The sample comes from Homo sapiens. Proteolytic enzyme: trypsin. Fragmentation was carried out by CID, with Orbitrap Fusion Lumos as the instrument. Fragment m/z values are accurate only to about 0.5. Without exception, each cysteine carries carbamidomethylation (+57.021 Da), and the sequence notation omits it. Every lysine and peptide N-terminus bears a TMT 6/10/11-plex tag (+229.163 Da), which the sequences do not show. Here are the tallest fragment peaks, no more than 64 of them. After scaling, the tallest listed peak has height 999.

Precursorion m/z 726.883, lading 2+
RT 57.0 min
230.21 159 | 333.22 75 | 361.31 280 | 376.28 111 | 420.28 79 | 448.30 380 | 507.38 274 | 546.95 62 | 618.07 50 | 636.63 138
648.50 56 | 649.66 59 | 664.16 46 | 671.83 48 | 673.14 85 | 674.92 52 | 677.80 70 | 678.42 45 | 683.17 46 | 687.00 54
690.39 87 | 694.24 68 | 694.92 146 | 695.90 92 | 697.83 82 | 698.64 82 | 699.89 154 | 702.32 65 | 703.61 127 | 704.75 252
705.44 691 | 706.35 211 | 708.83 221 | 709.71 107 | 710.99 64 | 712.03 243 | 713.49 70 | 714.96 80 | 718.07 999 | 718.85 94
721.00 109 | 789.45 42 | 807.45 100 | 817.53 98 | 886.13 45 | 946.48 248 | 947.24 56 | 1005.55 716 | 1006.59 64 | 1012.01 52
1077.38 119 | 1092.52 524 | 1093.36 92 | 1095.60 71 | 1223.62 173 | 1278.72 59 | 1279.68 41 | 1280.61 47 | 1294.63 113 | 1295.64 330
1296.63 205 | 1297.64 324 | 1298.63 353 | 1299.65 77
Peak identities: {"376.28": "y1+", "507.38": "y2+", "807.45": "y5+", "1005.55": "y7+", "1092.52": "y8+", "546.95": "y8++", "361.31": "b1+", "448.30": "b2+", "817.53": "b6+", "946.48": "b7+", "333.22": "a1+", "420.28": "a2+", "718.07": "precursor-H2O++", "1006.59": "y7+ 13C", "1093.36": "y8+ 13C"}
Proposed peptide: MSPTGNEMK
Estimated confidence: 0.99
PTMs: only the fixed ones
Calculated monoisotopic mass: 1451.7518 Da
Explained intensity: 40%
Backbone bonds with an ion: 6 of 8
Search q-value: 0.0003
Protein: Sciellin (SCEL, O95171)
Organism: Homo sapiens
Residues the ladder does not order: P3-T4, G5-N6